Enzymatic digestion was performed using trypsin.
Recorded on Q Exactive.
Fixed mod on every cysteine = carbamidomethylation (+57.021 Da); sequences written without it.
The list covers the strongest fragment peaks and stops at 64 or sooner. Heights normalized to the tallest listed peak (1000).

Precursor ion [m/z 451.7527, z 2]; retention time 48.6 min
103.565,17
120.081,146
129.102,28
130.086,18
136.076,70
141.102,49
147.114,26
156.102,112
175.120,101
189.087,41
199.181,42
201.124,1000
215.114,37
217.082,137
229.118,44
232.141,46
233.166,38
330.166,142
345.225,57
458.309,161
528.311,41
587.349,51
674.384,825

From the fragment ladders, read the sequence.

With a charge of 2+, the precursor at m/z 451.7527 amounts to 901.491 Da as a neutral molecule.

y ladder (C-terminus first), start = water + proton (19.018):
y1 175.120: +156.102 = R
y2 232.141: +57.021 = G
y3 345.225: +113.084 = L/I
y4 458.309: +113.084 = L/I
y5 587.349: +129.040 = E
y6 674.384: +87.035 = S
MH+ exceeds the last y ion by 228.11, corresponding to possibly D + L/I, or E + V (order not shown)

Sequence with mass gaps: (228.11 Da)SELLGR. Leu and Ile weigh the same, so both are written L.

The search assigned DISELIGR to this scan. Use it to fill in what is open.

228.11: DI, 228.111 by calculation
The whole peptide comes to 901.487 Da, against 901.491 measured.

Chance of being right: 0.99
Peaks accounted for: 175.120 [y1+], 189.087 [internal-SE-CO], 201.124 [a2+], 215.114 [y2-NH3+], 217.082 [internal-SE], 229.118 [b2+], 232.141 [y2+], 330.166 [internal-ISE], 345.225 [y3+], 458.309 [y4+], 587.349 [y5+], 674.384 [y6+]